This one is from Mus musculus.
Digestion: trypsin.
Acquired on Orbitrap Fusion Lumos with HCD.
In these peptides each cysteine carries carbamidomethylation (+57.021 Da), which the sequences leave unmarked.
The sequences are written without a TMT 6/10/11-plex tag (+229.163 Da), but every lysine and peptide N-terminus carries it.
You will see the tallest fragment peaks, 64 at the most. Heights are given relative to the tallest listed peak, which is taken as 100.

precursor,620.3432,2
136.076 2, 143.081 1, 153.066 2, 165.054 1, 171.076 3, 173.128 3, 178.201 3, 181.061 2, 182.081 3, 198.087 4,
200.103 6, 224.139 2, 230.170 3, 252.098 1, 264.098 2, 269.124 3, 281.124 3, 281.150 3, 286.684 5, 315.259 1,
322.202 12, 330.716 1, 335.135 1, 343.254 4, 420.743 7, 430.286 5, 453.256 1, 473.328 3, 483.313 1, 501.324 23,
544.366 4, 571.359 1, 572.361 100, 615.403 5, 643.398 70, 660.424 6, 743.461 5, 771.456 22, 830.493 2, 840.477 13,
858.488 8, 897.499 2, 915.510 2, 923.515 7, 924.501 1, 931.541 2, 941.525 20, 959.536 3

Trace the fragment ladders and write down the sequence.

Neutral mass 1238.672 Da (precursor m/z 620.3432, 2+).

b series, read from the N-terminus, beginning at a proton (1.007):
b1 343.254: +342.247 = L/I with the terminal +229.16
b2 430.286: +87.032 = S
b3 501.324: +71.038 = A
b4 572.361: +71.037 = A
b5 643.398: +71.037 = A
b6 771.456: +128.058 = Q
b7 858.488: +87.032 = S
b8 959.536: +101.048 = T
Taking water and the last b ion from MH+ leaves 262.13 = a gap that may be V + Y (this step gives no order)

Putting the steps together: LSAAAQST[262.13]. This is not a full sequence. Mass does not tell L from I, so L stands for either.

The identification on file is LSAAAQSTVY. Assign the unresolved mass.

- VY: calculated 262.132, observed 262.13
The whole peptide comes to 1238.671 Da, against 1238.672 measured.

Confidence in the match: confident, 99%
Peak annotations: 136.076 -> immonium Y; 143.081 -> internal AA; 182.081 -> y1; 200.103 -> internal AQ; 230.170 -> cleaved tag; 281.150 -> y2; 315.259 -> a1; 343.254 -> b1; 430.286 -> b2; 473.328 -> a3; 483.313 -> b3-H2O; 501.324 -> b3; 544.366 -> a4; 572.361 -> b4; 615.403 -> a5; 643.398 -> b5; 743.461 -> a6; 771.456 -> b6; 830.493 -> a7; 840.477 -> b7-H2O; 858.488 -> b7; 931.541 -> a8; 941.525 -> b8-H2O; 959.536 -> b8